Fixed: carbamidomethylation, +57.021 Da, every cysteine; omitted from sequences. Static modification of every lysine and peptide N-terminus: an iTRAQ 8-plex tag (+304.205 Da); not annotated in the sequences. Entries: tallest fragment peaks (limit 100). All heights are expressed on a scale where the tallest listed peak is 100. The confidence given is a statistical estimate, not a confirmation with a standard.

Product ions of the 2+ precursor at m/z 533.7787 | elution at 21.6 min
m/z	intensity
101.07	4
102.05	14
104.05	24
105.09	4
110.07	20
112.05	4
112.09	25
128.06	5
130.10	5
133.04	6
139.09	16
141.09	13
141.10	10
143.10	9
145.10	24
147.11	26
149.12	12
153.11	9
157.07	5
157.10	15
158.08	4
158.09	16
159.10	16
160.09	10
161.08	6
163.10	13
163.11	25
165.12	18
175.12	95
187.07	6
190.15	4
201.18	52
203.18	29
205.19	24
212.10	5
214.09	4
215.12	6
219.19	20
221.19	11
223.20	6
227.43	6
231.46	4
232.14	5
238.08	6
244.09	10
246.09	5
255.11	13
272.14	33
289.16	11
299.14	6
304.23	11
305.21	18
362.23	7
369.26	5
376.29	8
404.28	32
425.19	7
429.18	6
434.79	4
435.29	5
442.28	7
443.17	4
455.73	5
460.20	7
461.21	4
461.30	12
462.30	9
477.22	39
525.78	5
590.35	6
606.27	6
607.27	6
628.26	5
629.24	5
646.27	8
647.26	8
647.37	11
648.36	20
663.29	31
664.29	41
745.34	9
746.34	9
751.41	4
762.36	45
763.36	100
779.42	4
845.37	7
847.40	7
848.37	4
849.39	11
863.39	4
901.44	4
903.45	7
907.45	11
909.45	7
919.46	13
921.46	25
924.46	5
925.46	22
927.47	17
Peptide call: VGEGMNR - probable
Calculated monoisotopic mass: 1065.5544 Da; Mass error: -10.8 ppm; Explained intensity: 28%; Cleavages seen: 6 of 6; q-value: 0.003; Order taken from the database: none
Ions assigned: 102.05 is E immonium, 104.05 is M immonium, 112.09 is R-17 immonium, 158.09 is y1-17, 175.12 is y1, 244.09 is int(GEG), 272.14 is y2-17, 289.16 is y2, 376.29 is a1, 404.28 is b1, 460.20 is y4-17, 461.30 is b2, 477.22 is y4, 590.35 is b3, 606.27 is y5, 647.37 is b4, 663.29 is y6

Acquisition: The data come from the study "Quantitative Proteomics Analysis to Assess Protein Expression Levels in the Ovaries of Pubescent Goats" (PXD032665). Taxon: Capra hircus. The protease here was trypsin. Instrument for these spectra: Q Exactive HF.